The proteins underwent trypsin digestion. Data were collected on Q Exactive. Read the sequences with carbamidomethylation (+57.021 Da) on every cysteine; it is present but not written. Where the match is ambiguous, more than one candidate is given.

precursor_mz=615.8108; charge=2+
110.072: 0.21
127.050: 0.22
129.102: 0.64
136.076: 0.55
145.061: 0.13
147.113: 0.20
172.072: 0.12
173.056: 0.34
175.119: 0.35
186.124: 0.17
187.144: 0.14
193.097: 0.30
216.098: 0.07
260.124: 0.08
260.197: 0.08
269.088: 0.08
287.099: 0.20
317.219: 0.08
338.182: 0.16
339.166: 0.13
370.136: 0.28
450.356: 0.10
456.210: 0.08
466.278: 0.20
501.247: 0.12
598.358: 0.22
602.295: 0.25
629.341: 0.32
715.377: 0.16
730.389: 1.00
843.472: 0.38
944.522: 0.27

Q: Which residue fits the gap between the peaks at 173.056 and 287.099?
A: Gap of 114.043 observed, consistent with residue mass 114.043 for asparagine (N).

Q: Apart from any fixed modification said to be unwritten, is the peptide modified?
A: No modification to report.

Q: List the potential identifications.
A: DGNTLTYYRK (confident)

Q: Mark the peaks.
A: y1-H2O at 129.102 | Imm-Y at 136.076 | a2 at 145.061 | y1 at 147.113 | int. GN at 172.072 | b2 at 173.056 | int. NT at 216.098 | b3-H2O at 269.088 | b3 at 287.099 | b4-H2O at 370.136 | y3 at 466.278 | y4 at 629.341 | y5 at 730.389 | y6 at 843.472 | y7 at 944.522

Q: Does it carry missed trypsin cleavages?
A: Number missed: 1, directly after R9.

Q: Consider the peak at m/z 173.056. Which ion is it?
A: The peak at m/z 173.056 is b2: the first 2 residues (DG), charge 1+.

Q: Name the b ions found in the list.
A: b2 and b3.

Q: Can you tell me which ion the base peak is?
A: The ion y5 gives the peak at m/z 730.389; it corresponds to the last 5 residues (TYYRK), charge 1+.